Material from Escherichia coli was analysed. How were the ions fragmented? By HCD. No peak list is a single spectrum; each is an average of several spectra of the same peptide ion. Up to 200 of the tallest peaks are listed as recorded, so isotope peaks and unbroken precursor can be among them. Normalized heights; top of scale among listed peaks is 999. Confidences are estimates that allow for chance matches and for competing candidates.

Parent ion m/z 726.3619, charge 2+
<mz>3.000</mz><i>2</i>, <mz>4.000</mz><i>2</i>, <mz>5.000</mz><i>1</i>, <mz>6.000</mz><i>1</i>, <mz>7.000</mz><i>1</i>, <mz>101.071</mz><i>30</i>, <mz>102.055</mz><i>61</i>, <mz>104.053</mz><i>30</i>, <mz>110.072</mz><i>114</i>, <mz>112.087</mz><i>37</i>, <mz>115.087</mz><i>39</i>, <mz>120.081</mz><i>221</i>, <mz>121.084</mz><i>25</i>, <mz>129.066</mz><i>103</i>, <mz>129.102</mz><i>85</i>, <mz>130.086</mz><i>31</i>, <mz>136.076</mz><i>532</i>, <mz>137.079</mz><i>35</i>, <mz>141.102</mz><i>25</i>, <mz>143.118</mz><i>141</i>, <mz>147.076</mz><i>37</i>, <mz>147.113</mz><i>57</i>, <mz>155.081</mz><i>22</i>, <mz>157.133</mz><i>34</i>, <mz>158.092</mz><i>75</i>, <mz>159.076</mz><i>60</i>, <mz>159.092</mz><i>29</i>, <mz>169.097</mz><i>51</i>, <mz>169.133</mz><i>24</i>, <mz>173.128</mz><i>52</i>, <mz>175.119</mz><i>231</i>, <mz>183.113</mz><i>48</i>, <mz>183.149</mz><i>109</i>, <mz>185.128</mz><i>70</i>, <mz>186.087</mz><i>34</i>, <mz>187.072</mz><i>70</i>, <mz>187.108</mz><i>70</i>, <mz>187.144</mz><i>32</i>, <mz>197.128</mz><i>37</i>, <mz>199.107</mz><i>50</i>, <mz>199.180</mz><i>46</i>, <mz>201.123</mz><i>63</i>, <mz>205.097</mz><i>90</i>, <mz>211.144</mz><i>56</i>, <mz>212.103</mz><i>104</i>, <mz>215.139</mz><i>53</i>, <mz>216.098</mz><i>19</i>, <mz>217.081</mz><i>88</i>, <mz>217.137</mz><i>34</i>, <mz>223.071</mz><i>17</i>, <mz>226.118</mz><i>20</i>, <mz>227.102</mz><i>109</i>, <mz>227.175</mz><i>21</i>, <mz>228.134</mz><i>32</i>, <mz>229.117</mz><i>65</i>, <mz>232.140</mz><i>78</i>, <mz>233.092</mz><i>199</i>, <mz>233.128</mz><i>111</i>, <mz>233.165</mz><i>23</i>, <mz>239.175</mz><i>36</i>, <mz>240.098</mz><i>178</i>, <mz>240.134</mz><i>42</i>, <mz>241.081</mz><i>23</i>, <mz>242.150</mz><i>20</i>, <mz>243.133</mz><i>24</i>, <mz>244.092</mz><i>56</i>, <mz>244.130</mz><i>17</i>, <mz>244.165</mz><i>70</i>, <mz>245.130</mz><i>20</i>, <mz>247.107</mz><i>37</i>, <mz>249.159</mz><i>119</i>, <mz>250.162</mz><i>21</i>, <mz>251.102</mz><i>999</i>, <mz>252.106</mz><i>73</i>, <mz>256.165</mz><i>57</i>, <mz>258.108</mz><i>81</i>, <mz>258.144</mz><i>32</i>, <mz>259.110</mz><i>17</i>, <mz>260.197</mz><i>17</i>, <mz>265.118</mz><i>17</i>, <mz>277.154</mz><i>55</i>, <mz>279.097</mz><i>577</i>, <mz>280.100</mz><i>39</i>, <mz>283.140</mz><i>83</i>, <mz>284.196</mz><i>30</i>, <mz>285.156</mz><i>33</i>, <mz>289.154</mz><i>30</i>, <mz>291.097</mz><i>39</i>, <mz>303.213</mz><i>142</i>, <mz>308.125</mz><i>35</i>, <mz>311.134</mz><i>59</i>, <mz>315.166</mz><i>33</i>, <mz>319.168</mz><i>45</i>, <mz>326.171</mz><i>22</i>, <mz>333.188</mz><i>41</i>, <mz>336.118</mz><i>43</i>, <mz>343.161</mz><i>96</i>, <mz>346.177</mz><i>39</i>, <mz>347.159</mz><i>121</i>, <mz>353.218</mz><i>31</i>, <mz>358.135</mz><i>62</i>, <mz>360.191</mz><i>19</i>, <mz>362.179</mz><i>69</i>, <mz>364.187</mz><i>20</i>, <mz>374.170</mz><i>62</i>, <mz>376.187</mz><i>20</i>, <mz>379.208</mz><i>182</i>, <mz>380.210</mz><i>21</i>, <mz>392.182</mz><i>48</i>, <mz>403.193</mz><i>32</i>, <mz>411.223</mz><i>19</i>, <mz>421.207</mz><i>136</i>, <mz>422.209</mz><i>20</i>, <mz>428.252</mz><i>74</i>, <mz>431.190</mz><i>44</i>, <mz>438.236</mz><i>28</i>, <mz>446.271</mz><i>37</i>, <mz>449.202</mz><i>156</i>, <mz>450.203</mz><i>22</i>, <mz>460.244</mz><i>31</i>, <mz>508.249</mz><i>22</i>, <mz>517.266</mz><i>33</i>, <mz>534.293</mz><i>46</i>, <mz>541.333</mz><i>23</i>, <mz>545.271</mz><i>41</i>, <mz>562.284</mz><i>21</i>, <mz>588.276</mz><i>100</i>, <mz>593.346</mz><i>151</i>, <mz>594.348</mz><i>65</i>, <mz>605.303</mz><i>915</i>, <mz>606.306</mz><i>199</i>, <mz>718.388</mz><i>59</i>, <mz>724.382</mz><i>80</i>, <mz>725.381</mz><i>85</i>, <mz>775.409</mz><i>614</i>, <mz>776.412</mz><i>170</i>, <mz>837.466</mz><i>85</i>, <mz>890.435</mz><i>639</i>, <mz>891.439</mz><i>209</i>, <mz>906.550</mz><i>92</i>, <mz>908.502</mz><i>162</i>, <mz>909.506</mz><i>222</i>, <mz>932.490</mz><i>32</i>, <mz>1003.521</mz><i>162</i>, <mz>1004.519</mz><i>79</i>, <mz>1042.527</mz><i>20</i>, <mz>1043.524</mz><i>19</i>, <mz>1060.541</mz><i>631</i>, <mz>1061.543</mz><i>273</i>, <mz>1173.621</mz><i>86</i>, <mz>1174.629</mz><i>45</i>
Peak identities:
102.055 → immonium E
112.087 → immonium R-NH3
120.081 → immonium F
121.084 → immonium F isotope
136.076 → immonium Y
137.079 → immonium Y isotope
158.092 → y1-NH3
175.119 → y1
183.149 → internal-IP-CO
199.107 → internal-PE-CO
201.123 → internal-ID-CO
205.097 → internal-FG
211.144 → internal-IP
227.102 → internal-PE
229.117 → internal-ID
232.140 → y2
249.159 → internal-YL-CO
250.162 → internal-YL-CO isotope
251.102 → a2
252.106 → a2 isotope
277.154 → internal-YL
279.097 → b2
280.100 → b2 isotope
284.196 → internal-LGI
343.161 → internal-GIDG
362.179 → y3-NH3
364.187 → a3
374.170 → b3-H2O
379.208 → y3
380.210 → y3 isotope
392.182 → b3
421.207 → a4
422.209 → a4 isotope
431.190 → b4-H2O
449.202 → b4
450.203 → b4 isotope
508.249 → y4
534.293 → a5
562.284 → b5
588.276 → y5-NH3
605.303 → y5
606.306 → y5 isotope
718.388 → y6
775.409 → y7
776.412 → y7 isotope
890.435 → y8
891.439 → y8 isotope
1003.521 → y9
1004.519 → y9 isotope
1042.527 → y10-H2O
1043.524 → y10-H2O isotope
1060.541 → y10
1061.543 → y10 isotope
1173.621 → y11
1174.629 → y11 isotope
Proposed peptide: N[Deamidated]YLGIDGIPEFGR (0.80); or N[Deamidated]YLGIDGLPEFGR (0.15)